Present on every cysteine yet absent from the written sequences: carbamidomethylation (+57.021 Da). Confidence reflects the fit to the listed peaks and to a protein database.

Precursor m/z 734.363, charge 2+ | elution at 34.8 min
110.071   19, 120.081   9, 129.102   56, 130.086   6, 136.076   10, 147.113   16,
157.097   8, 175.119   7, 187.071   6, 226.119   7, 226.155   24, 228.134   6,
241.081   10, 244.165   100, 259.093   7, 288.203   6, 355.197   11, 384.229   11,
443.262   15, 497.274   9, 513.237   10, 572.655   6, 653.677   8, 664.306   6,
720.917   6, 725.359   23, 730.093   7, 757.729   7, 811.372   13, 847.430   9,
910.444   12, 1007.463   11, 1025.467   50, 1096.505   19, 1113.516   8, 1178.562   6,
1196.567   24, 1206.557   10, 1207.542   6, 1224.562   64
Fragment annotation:
120.08  imm(F)
129.10  y(1)-H2O
130.09  y(1)-NH3
136.08  imm(Y)
147.11  y(1)
187.07  int. DA
226.12  int. QP
226.16  y(2)-H2O
244.17  y(2)
355.20  y(3)-NH3
443.26  y(4)
513.24  b(8)++
664.31  b(5)
725.36  prec-H2O++
811.37  b(6)
910.44  b(7)
1007.46  b(8)-H2O
1025.47  b(8)
1096.51  b(9)
1196.57  a(10)
1206.56  b(10)-H2O
1207.54  b(10)-NH3
1224.56  b(10)
Putative peptide: QRESYFVDAQPK [confident, 99%]
PTMs: none
Theoretical neutral mass: 1466.7154 Da
Backbone bonds with an ion: 7 of 11
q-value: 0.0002
Peptide ends: one end was not made by the enzyme
Order not fixed by the main ion series: Q1-Y5

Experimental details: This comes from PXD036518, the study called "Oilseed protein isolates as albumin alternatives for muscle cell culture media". Sample details: organism: Glycine max; material: soybean protein isolate; extract: alkaline extraction, acid precipitation, soluble at pH 7.2, ultrafiltration 3 kDa. The peptides come from proteins digested with trypsin. Fragmentation by HCD; spectra measured on Orbitrap Exploris 480.